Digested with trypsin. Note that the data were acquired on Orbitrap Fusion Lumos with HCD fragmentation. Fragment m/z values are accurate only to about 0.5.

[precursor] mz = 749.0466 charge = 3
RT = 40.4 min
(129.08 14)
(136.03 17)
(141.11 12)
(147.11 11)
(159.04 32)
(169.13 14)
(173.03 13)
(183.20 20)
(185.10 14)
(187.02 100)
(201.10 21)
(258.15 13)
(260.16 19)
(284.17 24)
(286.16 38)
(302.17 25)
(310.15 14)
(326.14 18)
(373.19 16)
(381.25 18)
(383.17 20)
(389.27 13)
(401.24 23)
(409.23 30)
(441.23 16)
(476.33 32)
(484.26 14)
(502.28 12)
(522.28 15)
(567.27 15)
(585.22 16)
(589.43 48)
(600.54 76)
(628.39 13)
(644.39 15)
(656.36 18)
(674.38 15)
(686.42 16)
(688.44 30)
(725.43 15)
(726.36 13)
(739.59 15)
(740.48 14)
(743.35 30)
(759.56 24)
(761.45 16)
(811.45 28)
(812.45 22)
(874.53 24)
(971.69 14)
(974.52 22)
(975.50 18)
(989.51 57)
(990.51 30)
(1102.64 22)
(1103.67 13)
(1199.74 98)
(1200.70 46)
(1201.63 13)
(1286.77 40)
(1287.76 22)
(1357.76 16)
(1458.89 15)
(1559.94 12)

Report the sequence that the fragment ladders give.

The 3+ precursor ion, m/z 749.0466, has neutral mass 2244.118 Da.

The y ladder begins at 19.018 (water plus a proton) and is read from the C-terminus:
y1 147.11: +128.09 = K/Q
y2 260.16: +113.05 = L/I
y3 389.27: +129.11 = E
y4 476.33: +87.06 = S
y5 589.43: +113.10 = L/I
y6 688.44: +99.01 = V
y7 759.56: +71.12 = A
y8 874.53: +114.97 = D
y9 989.51: +114.98 = D
y10 1102.64: +113.13 = L/I
y11 1199.74: +97.10 = P
y12 1286.77: +87.03 = S
y13 1357.76: +70.99 = A
y14 1458.89: +101.13 = T
y15 1559.94: +101.05 = T
Subtract the last y ion from the whole peptide (MH+): 685.19 = a gap (residues unknown)

From a start of one proton (1.007), the b ions read from the N-terminal end:
b 187.02: +186.01 = a mass that would fit W, or A + D, or E + G, or S + V
b 286.16: +99.14 = V
b 383.17: +97.01 = P

The complement of y 1559.94 lies 303.02 from b 383.17: a mass that would fit F + R, or M(+15.99) + R

Sequence with mass gaps: [186.01 Da]VP[303.02 Da]TTASPLDDAVLSEL(K/Q). L stands for leucine or isoleucine, which have the same mass.

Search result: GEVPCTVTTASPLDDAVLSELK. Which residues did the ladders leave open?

GE accounts for the 186.01 gap (calc. 186.064).
CTV accounts for the 303.02 gap (calc. 303.125).
Whole peptide: calculated 2244.120 Da, measured 2244.118.

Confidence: secure
Identified fragments:
  187.02 b2+
  1199.74 y11+
  600.54 y11++
  989.51 y9+
  589.43 y5+
  1200.70 y11+ isotope
  1286.77 y12+
  286.16 b3+
  159.04 a2+
  476.33 y4+
  688.44 y6+
  990.51 y9+ isotope
  743.35 prec-H2O+++
  874.53 y8+
  759.56 y7+
  1287.76 y12+ isotope
  1102.64 y10+
  383.17 b4+
  260.16 y2+
  1357.76 y13+
  686.42 b7+ or b14++
  1458.89 y14+
  169.13 b2-H2O+
  971.69 y19-H2O++ or y9-H2O+
  129.08 y1-H2O+
  389.27 y3+
  1103.67 y10+ isotope
  258.15 a3+
  1559.94 y15+
  147.11 y1+